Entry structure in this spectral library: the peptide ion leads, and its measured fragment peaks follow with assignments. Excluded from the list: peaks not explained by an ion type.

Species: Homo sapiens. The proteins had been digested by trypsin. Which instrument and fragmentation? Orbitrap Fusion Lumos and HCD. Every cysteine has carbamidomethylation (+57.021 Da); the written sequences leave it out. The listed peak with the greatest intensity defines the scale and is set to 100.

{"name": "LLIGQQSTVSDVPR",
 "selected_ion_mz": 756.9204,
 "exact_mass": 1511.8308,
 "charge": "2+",
 "ms2": {"175.119": [11, "y1"],"186.087": [6, "internal GQ"],"199.180": [44, "a2"],"227.175": [67, "b2"],"272.172": [34, "y2"],"299.171": [15, "internal IGQ"],"314.146": [5, "internal GQQ"],"340.259": [6, "b3"],"371.240": [29, "y3"],"412.256": [7, "internal LIGQ"],"427.230": [6, "internal IGQQ"],"486.267": [8, "y4"],"549.780": [10, "y10-H2O(2+)"],"573.299": [36, "y5"],"635.328": [7, "y12-NH3(2+)"],"643.839": [14, "y12(2+)"],"672.369": [19, "y6"],"773.416": [25, "y7"],"860.447": [71, "y8"],"970.496": [6, "y9-H2O"],"971.480": [13, "y9-NH3"],"988.506": [55, "y9"],"1099.538": [6, "y10-NH3"],"1116.565": [18, "y10"],"1156.560": [12, "y11-NH3"],"1173.585": [100, "y11"],"1286.670": [29, "y12"]}}
Confidence: very strong

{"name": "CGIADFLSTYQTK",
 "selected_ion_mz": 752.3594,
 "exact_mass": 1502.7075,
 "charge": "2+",
 "ms2": {"120.081": [26, "imm(F)"],"136.076": [15, "imm(Y)"],"218.059": [80, "b2"],"303.148": [40, "a3"],"331.143": [100, "b3"],"402.179": [18, "b4"],"539.283": [20, "y4"],"640.330": [16, "y5"],"727.363": [52, "y6"],"840.449": [33, "y7"],"987.515": [35, "y8"],"1102.541": [51, "y9"],"1173.579": [75, "y10"]}}
Confidence: very strong